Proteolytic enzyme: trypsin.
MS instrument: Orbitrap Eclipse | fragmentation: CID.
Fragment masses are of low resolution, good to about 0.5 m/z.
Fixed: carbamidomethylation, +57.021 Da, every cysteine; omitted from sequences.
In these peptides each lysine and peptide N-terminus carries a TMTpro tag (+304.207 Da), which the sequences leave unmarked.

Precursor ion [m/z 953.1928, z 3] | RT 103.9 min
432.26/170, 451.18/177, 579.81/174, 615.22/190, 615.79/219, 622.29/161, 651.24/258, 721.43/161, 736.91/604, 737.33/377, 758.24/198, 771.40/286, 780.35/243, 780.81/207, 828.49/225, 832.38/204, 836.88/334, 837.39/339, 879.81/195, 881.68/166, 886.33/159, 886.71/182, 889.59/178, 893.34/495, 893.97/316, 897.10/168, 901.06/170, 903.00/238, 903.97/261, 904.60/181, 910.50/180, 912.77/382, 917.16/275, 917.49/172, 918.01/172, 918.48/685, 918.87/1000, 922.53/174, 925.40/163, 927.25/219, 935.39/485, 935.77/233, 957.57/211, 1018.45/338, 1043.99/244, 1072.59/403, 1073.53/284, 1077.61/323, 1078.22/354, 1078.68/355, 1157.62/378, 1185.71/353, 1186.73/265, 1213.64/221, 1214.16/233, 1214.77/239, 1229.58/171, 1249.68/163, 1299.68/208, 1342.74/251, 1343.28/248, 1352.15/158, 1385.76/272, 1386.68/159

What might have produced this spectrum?
RVGAEEVLAAGDSLLDADLLLAADR
Probability: 0.99

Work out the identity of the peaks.
736.91 b12 2+
893.34 b15 2+
1072.59 y10
1157.62 b20 2+
1185.71 y11
837.39 b14 2+
771.40 y7
1073.53 y10 isotope
1385.76 y13
1186.73 y11 isotope
1043.99 b18 2+
780.35 b13 2+
1214.16 b21 2+
957.57 y9
886.71 y8
579.81 b8 2+
1229.58 b9
432.26 y4
1249.68 b22 2+
1386.68 y13 isotope